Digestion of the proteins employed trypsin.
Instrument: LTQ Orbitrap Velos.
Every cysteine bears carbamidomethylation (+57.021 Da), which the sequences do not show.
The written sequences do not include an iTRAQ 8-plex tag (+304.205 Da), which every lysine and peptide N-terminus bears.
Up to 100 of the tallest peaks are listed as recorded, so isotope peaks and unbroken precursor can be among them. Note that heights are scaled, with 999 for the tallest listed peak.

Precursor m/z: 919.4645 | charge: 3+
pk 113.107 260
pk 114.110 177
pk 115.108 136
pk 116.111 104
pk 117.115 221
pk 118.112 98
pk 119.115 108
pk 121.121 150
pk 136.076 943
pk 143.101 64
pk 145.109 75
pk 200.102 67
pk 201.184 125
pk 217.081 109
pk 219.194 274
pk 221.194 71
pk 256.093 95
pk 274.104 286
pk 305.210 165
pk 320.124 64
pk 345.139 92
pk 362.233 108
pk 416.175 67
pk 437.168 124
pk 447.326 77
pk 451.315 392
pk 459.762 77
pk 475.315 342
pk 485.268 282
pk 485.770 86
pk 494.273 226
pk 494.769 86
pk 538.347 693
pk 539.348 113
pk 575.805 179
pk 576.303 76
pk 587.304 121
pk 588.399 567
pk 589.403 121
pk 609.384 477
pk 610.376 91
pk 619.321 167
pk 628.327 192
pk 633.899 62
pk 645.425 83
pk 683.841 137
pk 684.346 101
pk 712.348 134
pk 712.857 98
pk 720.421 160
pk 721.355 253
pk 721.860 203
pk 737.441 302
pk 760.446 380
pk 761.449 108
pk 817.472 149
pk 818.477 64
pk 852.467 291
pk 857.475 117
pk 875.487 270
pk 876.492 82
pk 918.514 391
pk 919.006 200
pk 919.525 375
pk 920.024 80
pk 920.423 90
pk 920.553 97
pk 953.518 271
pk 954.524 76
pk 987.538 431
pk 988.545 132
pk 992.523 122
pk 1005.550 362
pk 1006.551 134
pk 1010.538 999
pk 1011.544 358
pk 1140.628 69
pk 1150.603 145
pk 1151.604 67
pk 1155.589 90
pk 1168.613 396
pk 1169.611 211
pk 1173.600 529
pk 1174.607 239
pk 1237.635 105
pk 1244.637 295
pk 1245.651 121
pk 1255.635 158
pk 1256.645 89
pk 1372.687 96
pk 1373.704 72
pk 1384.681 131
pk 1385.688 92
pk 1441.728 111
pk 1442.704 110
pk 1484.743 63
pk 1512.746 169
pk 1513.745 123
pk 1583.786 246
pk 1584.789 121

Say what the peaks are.
reporter ion	113.107
reporter ion	114.110
reporter ion	115.108
reporter ion	116.111
reporter ion	117.115
reporter ion	118.112
reporter ion	119.115
reporter ion	121.121
imm Y	136.076
QA internal	200.102
SE internal	217.081
DGT-18 internal	256.093
DGT internal	274.104
cleaved tag	305.210
TDQ internal	345.139
b1	362.233
TDQA internal	416.175
YSEG internal	437.168
a2	447.326
y1	451.315
b2	475.315
y2	538.347
y2 13C	539.348
y8(2+)	587.304
b3	588.399
b3 13C	589.403
y3	609.384
b4	645.425
y4-17	720.421
y4	737.441
b5	760.446
b5 13C	761.449
b6	817.472
b6 13C	818.477
y5	852.467
y6	953.518
y6 13C	954.524
b8-18	987.538
b8-18 13C	988.545
y7-18	992.523
b8	1005.550
b8 13C	1006.551
y7	1010.538
y7 13C	1011.544
b9-18	1150.603
b9-18 13C	1151.604
y8-18	1155.589
b9	1168.613
b9 13C	1169.611
y8	1173.600
y8 13C	1174.607
b10-18	1237.635
y9	1244.637
y9 13C	1245.651
b10	1255.635
b10 13C	1256.645
y11	1372.687
b11	1384.681
b11 13C	1385.688
a13	1484.743
b13	1512.746
b13 13C	1513.745
b14	1583.786
b14 13C	1584.789

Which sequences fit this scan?
GLIGDGTSYSEGAAYGTDQASK
Posterior probability: 0.99
Next best: -

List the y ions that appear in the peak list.
y1, y2, y3, y4, y5, y6, y7, y8, y9 and y11.

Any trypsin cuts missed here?
None.

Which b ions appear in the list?
b1, b2, b3, b4, b5, b6, b8, b9, b10, b11, b13 and b14.

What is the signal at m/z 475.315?
The ion observed at m/z 475.315 is b2. It represents the first 2 residues (GL), charge 1+.